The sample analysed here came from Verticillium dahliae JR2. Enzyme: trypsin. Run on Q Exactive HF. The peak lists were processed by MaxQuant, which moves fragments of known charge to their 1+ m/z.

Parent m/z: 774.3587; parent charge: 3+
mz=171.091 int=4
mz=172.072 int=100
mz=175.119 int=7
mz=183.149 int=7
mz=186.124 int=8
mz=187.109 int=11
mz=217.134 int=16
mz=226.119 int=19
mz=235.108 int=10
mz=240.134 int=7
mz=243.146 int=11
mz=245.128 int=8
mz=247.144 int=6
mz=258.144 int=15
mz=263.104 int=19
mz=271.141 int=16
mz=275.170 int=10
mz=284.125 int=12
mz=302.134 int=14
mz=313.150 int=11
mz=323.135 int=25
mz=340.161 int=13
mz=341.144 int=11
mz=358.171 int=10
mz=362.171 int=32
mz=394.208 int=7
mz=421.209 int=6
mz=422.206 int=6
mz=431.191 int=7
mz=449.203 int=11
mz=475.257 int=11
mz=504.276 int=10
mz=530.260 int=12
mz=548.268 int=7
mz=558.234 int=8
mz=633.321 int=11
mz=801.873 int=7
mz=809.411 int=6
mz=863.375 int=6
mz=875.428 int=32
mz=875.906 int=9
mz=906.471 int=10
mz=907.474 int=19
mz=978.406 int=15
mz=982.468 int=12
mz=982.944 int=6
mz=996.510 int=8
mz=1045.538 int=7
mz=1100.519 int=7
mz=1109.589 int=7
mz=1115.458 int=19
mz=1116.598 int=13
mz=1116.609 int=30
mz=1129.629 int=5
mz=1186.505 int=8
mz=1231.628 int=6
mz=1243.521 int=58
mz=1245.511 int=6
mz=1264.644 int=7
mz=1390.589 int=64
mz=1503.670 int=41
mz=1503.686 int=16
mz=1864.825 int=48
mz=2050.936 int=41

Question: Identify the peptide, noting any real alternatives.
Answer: GNVSVDFVLFGAHDDDETQQK (prob. 0.99)

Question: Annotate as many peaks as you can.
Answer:
b2 172.07
VS internal 187.11
DF-CO internal 235.11
a3 243.15
FV internal 247.14
y2-NH3 258.14
DF internal 263.10
b3 271.14
y2 275.17
SVD-H2O internal 284.13
SVD internal 302.13
b4-H2O 340.16
b4-NH3 341.14
b4 358.17
VDF internal 362.17
SVDF internal 449.20
DFVL internal 475.26
y4 504.28
y9++ 558.23
y5 633.32
y14++ 801.87
y7 863.38
y8 978.41
y17++ 982.47
y9 1115.46
y10 1186.51
y11 1243.52
y12 1390.59
y13 1503.67
y16 1864.83
y18 2050.94

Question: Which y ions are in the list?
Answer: y2, y4, y5, y7, y8, y9, y10, y11, y12, y13, y14, y16, y17 and y18.